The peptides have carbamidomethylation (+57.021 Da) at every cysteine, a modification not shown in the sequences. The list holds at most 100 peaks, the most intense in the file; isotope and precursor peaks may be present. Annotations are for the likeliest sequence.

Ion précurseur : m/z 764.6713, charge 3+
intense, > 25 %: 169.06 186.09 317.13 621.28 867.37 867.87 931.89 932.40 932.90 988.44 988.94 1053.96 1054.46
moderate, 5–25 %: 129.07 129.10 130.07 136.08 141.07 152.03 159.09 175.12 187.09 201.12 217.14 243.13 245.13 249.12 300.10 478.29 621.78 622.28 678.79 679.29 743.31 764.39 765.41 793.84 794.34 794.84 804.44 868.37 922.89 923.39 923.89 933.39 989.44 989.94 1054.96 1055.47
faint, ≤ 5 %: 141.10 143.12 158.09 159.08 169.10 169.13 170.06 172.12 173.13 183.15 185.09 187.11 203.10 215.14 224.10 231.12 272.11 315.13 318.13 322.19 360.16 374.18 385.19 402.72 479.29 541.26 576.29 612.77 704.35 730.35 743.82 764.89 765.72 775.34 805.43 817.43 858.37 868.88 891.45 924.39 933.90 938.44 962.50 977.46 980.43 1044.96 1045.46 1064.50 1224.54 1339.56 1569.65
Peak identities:
- 158.09: a2
- 169.06: b2-NH3
- 170.06: b2-NH3 13C
- 175.12: y1
- 186.09: b2
- 187.09: b2 13C
- 215.14: internal IE-CO
- 217.14: internal MI-CO
- 231.12: internal FT-H2O
- 243.13: internal IE
- 245.13: internal MI
- 249.12: internal FT
- 300.10: b3-NH3
- 317.13: b3
- 318.13: b3 13C
- 322.19: y2
- 374.18: internal MIE
- 478.29: y3
- 479.29: y3 13C
- 541.26: y8^2+
- 576.29: y4-NH3
- 612.77: y9-NH3^2+
- 621.28: y9^2+
- 621.78: y9^2+ 13C
- 622.28: y9^2+ 13C2
- 678.79: y10^2+
- 679.29: y10^2+ 13C
- 704.35: y5-NH3
- 743.31: y11^2+
- 793.84: y12^2+
- 794.34: y12^2+ 13C
- 794.84: y12^2+ 13C2
- 817.43: y6-NH3
- 858.37: y13-H2O^2+
- 867.37: y13^2+
- 867.87: y13^2+ 13C
- 868.37: y13^2+ 13C2
- 868.88: y13^2+ 13C3
- 922.89: y14-H2O^2+
- 923.39: y14-H2O^2+ 13C
- 923.89: y14-H2O^2+ 13C2
- 924.39: y14-H2O^2+ 13C3
- 931.89: y14^2+
- 932.40: y14^2+ 13C
- 932.90: y14^2+ 13C2
- 977.46: y7-NH3
- 988.44: y15^2+
- 988.94: y15^2+ 13C
- 989.44: y15^2+ 13C2
- 989.94: y15^2+ 13C3
- 1044.96: y16-H2O^2+
- 1053.96: y16^2+
- 1054.46: y16^2+ 13C
- 1054.96: y16^2+ 13C2
- 1055.47: y16^2+ 13C3
- 1569.65: y12-NH3
First choice: GQMIEFTEDCSCLQDRFR (99%)
Error: +6.6 ppm | Matched intensity: 82% | Backbone bonds with an ion: 12 of 17 | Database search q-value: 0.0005 | From protein: Gamma-crystallin D (CRYGD, P07320) | Protein positions: 100-117

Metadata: Sample organism: Homo sapiens. Experimental condition: material: lens fiber cells; extract: urea-insoluble fraction; lens region: cortex. Digestion of the proteins employed trypsin. The fragmentation method was HCD, and the measurements were made on Q Exactive.